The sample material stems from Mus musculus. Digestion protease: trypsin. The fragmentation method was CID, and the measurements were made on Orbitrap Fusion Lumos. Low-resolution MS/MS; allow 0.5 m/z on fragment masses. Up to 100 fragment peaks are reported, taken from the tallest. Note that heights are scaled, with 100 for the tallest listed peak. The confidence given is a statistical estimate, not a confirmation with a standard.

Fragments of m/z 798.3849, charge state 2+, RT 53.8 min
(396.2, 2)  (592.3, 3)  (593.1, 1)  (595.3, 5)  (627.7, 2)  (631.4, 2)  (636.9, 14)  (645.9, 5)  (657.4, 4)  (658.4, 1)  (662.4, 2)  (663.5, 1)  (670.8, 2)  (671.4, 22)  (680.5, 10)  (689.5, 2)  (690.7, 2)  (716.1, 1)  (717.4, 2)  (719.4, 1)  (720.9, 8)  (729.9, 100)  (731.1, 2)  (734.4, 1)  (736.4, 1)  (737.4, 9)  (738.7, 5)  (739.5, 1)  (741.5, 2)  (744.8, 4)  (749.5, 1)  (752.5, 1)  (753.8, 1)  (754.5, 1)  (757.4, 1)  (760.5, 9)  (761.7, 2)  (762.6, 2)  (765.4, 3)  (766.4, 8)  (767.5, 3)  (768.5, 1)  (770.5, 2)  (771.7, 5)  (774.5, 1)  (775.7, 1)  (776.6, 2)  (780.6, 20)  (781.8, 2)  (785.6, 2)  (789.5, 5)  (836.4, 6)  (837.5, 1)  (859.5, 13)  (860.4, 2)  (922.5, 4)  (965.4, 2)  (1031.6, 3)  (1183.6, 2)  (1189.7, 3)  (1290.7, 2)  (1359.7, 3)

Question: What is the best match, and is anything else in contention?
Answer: (+229.16)-SQDAEVGDGTTSVT
Assignment confidence: 0.99

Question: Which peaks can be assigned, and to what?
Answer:
mz,ion
680.5,y7
737.4,y8
836.4,y9
631.4,b4
760.5,b5
859.5,b6
1031.6,b8
1189.7,b10
1290.7,b11
1359.7,b12-H2O
789.5,precursor-H2O 2+
837.5,y9 iso1
860.4,b6 iso1

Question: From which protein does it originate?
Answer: T-complex protein 1 subunit eta (Cct7, P80313), residues 85 to 98.

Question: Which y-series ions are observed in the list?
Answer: y7, y8 and y9.